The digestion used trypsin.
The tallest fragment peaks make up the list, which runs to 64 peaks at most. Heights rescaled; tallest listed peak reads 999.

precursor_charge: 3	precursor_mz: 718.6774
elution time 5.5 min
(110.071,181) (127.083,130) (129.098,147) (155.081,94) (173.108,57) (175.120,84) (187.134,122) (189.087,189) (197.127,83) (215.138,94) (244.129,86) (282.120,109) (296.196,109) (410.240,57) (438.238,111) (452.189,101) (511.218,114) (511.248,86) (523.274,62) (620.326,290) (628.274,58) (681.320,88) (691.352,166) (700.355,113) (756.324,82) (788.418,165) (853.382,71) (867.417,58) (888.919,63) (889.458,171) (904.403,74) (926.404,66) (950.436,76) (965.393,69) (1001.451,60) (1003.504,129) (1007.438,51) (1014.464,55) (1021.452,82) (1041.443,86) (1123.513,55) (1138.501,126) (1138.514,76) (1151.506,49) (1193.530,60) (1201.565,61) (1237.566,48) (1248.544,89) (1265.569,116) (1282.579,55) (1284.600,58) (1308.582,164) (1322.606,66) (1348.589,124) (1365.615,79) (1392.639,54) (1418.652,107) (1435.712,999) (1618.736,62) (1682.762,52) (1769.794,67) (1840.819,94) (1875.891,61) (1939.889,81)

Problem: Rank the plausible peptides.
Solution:
* LTVASHEEM[Oxidation]HNTAPPGPGHR - secure

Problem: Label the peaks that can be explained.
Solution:
m/z 620.326: y6
m/z 110.071: Imm-H
m/z 889.458: y9
m/z 788.418: y8
m/z 1003.504: y10
m/z 1348.589: b12-H2O
m/z 1265.569: b11
m/z 700.355: y7-NH3
m/z 296.196: b3-H2O
m/z 215.138: b2
m/z 1840.819: y17
m/z 1248.544: b11-NH3
m/z 175.120: y1
m/z 197.127: b2-H2O
m/z 1939.889: y18
m/z 1769.794: y16
m/z 523.274: y5
m/z 1201.565: b11-CH4SO
m/z 1875.891: y18-CH4SO
m/z 867.417: b8
m/z 1014.464: b9
m/z 1682.762: y15
m/z 1151.506: b10
m/z 1237.566: a11